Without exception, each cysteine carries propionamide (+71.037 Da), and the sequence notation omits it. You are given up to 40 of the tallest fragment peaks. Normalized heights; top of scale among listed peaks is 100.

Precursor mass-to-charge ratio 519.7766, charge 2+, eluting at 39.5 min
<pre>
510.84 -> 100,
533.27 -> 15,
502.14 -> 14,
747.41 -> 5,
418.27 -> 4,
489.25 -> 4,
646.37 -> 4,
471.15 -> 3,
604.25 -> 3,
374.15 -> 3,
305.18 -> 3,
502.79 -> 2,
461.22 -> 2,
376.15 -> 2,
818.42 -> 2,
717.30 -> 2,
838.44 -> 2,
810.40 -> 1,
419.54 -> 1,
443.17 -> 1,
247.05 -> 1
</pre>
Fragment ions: {"y3 +TGK": 305.18, "y4 +L": 418.27, "y5 +D": 533.27, "y6 +I": 646.37, "y7 +T": 747.41, "y7++": 374.15, "b3-NH3": 376.15, "b4-NH3": 489.25, "b5-NH3": 604.25, "b6-NH3": 717.30, "b7-NH3": 818.42, "parent-H2O++": 510.84}
Proposed peptide: QYTIDLTGK - confident
PTMs: none
Formula: C46H75N11O16
Mass error: -0.7 ppm
Intensity explained: 84%
Bonds covered: 5 of 8
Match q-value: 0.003
Neutral mass: 1037.539 Da
Residues the ladder does not order: Q1-Y2, T7-K9

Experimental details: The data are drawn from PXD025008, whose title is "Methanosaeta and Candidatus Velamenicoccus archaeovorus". Enzymatic digestion was performed using trypsin. Acquisition details: instrument LTQ Orbitrap Velos, fragmentation CID. Fragments were measured at unit resolution, so match them within 0.5 m/z.